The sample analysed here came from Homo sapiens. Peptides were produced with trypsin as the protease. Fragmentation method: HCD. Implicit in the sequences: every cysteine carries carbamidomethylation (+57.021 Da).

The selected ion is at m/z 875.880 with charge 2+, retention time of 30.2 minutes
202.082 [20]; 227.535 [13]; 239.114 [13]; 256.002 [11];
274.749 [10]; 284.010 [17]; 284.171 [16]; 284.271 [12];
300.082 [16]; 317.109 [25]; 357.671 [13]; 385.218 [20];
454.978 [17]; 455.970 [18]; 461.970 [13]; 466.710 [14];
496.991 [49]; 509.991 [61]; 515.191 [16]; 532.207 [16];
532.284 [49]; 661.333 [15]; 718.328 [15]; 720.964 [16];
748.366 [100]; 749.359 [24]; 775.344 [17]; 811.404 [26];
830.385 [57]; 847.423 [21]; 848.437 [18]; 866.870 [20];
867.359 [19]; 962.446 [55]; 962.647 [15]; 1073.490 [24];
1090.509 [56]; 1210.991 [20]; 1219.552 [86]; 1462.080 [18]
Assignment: SNDSQQ[+0.9840]QDVSEFTHK
Match probability: 98%
Close rivals: -
Explained intensity: 55% | Cleavages seen: 11 of 14
Marked peaks: {"202.082": "b(2)", "239.114": "internal-TH", "284.171": "y(2)", "300.082": "b(3)-NH3", "317.109": "b(3)", "385.218": "y(3)", "532.207": "b(5)", "532.284": "y(4)", "661.333": "y(5)", "748.366": "y(6)", "775.344": "y(13)++", "847.423": "y(7)", "866.870": "precursor-H2O++", "867.359": "precursor-NH3++", "962.446": "y(8)", "1073.490": "y(9)-NH3", "1090.509": "y(9)", "1219.552": "y(10)"}